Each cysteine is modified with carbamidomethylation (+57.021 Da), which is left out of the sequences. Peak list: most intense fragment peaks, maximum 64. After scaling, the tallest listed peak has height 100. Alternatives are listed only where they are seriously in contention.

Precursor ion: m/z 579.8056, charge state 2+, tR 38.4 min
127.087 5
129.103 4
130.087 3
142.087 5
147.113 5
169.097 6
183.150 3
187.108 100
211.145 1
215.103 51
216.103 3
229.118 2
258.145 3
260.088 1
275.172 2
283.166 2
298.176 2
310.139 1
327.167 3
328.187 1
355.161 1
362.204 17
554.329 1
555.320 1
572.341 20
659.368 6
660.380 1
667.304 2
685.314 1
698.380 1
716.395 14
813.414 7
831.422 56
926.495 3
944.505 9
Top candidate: DVIN[Deamidated]GSPISQK, confident, 99%
Chemical formula: C49H83N13O19
Calculated monoisotopic mass: 1157.5928 Da
Precursor error: +3.3 ppm
Explained intensity: 91%
Protein's organism: Homo sapiens
Precursor neutral mass: 1157.597 Da
Order not fixed by the main ion series: D1-V2, P7-I8
Peak assignments: 147.113 = y1, 275.172 = y2, 362.204 = y3, 572.341 = y5, 659.368 = y6, 716.395 = y7, 831.422 = y8, 944.505 = y9, 215.103 = b2, 328.187 = b3, 129.103 = y1-H2O, 130.087 = y1-NH3, 258.145 = y2-NH3, 554.329 = y5-H2O, 555.320 = y5-NH3, 698.380 = y7-H2O, 813.414 = y8-H2O, 926.495 = y9-H2O, 187.108 = a2, 183.150 = internal PI-CO, 211.145 = internal PI, 229.118 = internal IN[Deamidated], 260.088 = internal N[Deamidated]GS, 298.176 = internal SPI

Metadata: Material from Homo sapiens was analysed. Fragment ions were generated by HCD.